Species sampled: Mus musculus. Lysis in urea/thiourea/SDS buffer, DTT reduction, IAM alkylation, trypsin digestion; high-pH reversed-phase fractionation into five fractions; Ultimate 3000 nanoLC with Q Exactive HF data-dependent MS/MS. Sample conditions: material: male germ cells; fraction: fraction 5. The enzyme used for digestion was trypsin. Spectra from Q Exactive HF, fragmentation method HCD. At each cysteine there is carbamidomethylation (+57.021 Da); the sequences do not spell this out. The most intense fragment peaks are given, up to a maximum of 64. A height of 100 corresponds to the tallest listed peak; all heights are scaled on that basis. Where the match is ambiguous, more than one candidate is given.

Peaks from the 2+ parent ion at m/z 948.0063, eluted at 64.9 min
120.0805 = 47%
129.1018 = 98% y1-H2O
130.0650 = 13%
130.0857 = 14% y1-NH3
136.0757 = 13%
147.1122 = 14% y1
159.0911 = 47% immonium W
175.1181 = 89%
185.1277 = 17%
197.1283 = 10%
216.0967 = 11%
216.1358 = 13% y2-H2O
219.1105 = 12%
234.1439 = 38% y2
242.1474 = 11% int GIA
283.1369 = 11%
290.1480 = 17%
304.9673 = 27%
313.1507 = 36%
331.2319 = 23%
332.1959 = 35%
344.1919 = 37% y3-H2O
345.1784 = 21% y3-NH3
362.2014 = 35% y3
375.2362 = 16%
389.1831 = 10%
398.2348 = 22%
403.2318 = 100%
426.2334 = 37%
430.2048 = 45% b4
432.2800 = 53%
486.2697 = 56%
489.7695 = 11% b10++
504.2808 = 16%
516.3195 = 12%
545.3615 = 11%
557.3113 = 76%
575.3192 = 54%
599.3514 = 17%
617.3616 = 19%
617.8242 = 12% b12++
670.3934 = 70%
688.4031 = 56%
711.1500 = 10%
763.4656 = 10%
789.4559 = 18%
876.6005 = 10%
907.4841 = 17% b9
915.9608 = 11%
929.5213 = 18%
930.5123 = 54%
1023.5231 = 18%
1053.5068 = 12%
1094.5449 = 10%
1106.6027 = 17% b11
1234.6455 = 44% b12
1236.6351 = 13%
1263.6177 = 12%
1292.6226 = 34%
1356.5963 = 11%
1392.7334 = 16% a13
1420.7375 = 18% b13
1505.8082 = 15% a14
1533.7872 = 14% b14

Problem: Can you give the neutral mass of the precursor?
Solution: Neutral mass: 1893.998 Da; formula: (m/z − 1.00728) × 2.

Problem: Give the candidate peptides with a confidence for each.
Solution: GSERPPIGIAQQWIQSK
Probability: 99%

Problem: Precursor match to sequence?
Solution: Since the calculated m/z is 948.0103, the error works out to -4.2 ppm.

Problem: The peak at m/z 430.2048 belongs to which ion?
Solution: Assignment for m/z 430.2048: b4, i.e. the first 4 residues (GSER), charge 1+.